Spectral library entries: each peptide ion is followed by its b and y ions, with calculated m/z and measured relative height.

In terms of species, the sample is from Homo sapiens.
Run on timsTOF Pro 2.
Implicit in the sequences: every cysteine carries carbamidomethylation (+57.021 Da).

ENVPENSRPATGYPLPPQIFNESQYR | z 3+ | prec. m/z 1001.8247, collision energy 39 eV
343.161 : 0.20 b3
440.214 : 0.14 b4
553.273 : 0.29 y4
569.257 : 0.13 b5
682.315 : 0.26 y5
683.299 : 0.10 b6
689.841 : 1.00 y11++
708.331 : 0.21 b13++
756.857 : 0.29 b14++
794.910 : 0.41 y13++
796.358 : 0.20 y6
813.400 : 0.29 b15++
861.926 : 0.20 b16++
876.441 : 0.17 y14++
904.952 : 0.21 y15++
926.433 : 0.14 b8
943.427 : 0.24 y7
955.476 : 0.18 y16++
1031.024 : 0.13 b19++
1056.511 : 0.02 y8
1094.522 : 0.09 b10
1161.579 : 0.25 b21++
1281.622 : 0.08 y10
1282.630 : 0.12 y22++
1331.156 : 0.35 y23++
1378.675 : 0.26 y11
1380.691 : 0.20 y24++
1415.655 : 0.17 b13
1491.759 : 0.05 y12
1625.792 : 0.13 b15

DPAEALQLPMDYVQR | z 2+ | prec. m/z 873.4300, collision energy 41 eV
284.124 : 0.43 b3
303.178 : 0.29 y2
413.167 : 0.12 b4
484.204 : 1.00 b5
565.309 : 0.31 y4
597.288 : 0.45 b6
680.336 : 0.16 y5
725.346 : 0.28 b7
811.377 : 0.21 y6
838.430 : 0.55 b8
908.429 : 0.88 y7
1021.514 : 0.28 y8
1149.572 : 0.81 y9
1262.656 : 0.09 y10
1333.693 : 0.18 y11

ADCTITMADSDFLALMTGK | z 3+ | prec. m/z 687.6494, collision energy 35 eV
204.134 : 0.18 y2
305.182 : 0.40 y3
347.102 : 0.14 b3
436.222 : 0.14 y4
440.752 : 0.15 y8++
448.150 : 0.18 b4
498.265 : 0.21 y9++
541.781 : 0.11 y10++
549.307 : 0.42 y5
561.234 : 0.16 b5
620.344 : 1.00 y6
662.281 : 0.16 b6
733.428 : 0.37 y7
793.322 : 0.17 b7
864.359 : 0.09 b8
880.496 : 0.16 y8
979.386 : 0.09 b9
995.452 : 0.09 y18++
995.523 : 0.09 y9
1082.555 : 0.10 y10
1181.445 : 0.08 b11
1197.582 : 0.11 y11
1268.619 : 0.06 y12
1328.513 : 0.10 b12
1399.660 : 0.10 y13
1512.635 : 0.08 b14

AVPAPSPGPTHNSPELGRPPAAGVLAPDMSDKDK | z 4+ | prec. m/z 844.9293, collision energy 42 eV
268.166 : 0.83 b3
339.203 : 0.65 b4
390.235 : 0.43 y3
468.211 : 1.00 y8++
503.729 : 0.58 y9++
505.262 : 0.39 y4
560.271 : 0.62 y10++
592.294 : 0.34 y5
723.334 : 0.27 y6
838.361 : 0.11 y7
935.414 : 0.58 y8
1006.451 : 0.26 y9
1082.557 : 0.38 y21++
1119.535 : 0.22 y10
1126.073 : 0.49 y22++
1126.564 : 0.38 b12
1129.587 : 0.05 b24++
1186.130 : 0.46 b25++
1346.662 : 0.10 y13
1427.711 : 0.39 y28++